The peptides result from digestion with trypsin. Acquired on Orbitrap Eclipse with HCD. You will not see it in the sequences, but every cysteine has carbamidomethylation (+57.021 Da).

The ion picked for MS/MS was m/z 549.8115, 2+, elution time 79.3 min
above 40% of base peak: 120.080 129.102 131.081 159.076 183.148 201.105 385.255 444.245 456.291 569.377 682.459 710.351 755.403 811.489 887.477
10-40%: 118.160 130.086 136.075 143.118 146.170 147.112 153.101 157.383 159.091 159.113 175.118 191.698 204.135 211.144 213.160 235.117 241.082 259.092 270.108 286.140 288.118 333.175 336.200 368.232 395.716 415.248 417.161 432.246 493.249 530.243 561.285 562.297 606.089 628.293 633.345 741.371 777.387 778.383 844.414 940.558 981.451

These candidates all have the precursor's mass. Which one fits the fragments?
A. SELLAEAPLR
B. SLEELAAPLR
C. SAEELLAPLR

SAEELLAPLR, listed as C. Compare the matched b and y ions: 3 for A, 3 for B and 10 for C.

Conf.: 99%
Matched peaks:
mz,ion
131.08,a2
159.08,b2
175.12,y1
270.11,b3-H2O
288.12,b3
368.23,y3-NH3
385.26,y3
417.16,b4
456.29,y4
530.24,b5
569.38,y5
682.46,y6
811.49,y7